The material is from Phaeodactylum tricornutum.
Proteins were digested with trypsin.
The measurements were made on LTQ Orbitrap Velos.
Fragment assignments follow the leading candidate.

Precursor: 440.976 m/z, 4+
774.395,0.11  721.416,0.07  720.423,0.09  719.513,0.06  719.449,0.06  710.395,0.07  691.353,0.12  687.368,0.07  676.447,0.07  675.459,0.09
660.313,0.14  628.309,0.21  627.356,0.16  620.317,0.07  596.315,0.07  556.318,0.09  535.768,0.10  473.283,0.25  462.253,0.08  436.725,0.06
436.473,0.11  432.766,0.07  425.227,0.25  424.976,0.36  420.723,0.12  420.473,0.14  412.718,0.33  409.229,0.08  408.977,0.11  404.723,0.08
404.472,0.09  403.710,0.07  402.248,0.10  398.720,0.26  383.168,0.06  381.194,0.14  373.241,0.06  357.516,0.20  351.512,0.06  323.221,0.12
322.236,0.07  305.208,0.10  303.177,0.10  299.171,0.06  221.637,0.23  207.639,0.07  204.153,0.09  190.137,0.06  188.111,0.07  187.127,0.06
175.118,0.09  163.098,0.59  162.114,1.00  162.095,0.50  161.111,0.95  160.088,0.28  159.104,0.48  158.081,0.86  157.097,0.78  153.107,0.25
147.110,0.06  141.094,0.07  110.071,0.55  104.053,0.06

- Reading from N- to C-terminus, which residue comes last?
  It is arginine (R).

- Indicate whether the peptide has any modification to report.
  Yes, namely an iTRAQ 8-plex tag on the N-terminus, oxidation on M7 and oxidation on M9.

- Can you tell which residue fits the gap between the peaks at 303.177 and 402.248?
  The distance between the peaks is 99.071, which fits the residue mass of valine (V), 99.068.

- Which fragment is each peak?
  104.053 = Imm-M, 110.071 = Imm-H, 175.118 = y1, 221.637 = b1(2+), 299.171 = int(AVQ), 303.177 = y2, 357.516 = b7(3+), 381.194 = b8(3+), 383.168 = int(SSAH), 402.248 = y3, 403.710 = b5-18(2+), 412.718 = b5(2+), 424.976 = prec-64(4+), 425.227 = prec-64(4+) 13C, 436.473 = prec-18(4+), 436.725 = prec-17(4+), 462.253 = b6(2+), 473.283 = y4, 535.768 = b7(2+), 556.318 = y5-64, 620.317 = y5, 627.356 = y6-64, 628.309 = y12-64(2+), 660.313 = y12(2+), 687.368 = b4, 691.353 = y6, 774.395 = y7-64

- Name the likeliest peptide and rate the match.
  [iTRAQ8plex]-HSSAHVM[Oxidation]AM[Oxidation]AVQR - 99%

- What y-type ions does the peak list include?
  y1, y2, y3, y4, y5, y6 and y12.

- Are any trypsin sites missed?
  Missed cleavages: none.

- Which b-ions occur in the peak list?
  b1, b4, b5, b6, b7 and b8.